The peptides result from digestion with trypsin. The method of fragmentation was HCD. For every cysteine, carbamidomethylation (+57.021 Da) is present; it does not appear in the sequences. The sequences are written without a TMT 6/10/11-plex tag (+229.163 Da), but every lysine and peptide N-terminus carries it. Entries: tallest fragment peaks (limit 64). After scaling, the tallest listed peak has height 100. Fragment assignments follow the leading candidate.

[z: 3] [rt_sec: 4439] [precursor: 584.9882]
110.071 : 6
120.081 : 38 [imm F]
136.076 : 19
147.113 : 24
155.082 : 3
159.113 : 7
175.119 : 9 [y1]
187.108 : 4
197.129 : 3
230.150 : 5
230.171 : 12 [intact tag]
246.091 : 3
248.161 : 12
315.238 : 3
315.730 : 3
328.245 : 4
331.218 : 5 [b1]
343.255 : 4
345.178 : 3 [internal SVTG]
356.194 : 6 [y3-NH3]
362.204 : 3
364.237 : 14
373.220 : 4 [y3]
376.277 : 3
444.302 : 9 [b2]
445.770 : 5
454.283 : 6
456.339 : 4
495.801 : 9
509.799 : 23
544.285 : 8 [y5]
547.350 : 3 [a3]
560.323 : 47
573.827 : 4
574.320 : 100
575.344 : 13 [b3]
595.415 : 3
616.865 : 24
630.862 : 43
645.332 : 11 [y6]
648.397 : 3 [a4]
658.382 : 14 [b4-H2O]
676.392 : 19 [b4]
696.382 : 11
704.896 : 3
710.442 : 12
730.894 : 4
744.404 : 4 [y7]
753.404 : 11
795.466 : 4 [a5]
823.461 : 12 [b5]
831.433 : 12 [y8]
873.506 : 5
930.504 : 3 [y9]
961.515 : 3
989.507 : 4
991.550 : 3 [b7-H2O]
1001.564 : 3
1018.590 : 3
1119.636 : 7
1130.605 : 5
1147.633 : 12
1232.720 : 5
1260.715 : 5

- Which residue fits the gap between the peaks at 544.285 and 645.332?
  For a gap of 101.047, the match is threonine (T), with residue mass 101.048.

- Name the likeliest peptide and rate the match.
  TLMTFVSVTGNPTR
Certainty: 99%
Competing matches: none close

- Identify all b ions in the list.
  b1, b2, b3, b4 and b5.

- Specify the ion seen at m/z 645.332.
  Ion y6 is the peak at m/z 645.332: the last 6 residues (TGNPTR), charge 1+.

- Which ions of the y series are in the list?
  y1, y3, y5, y6, y7, y8 and y9.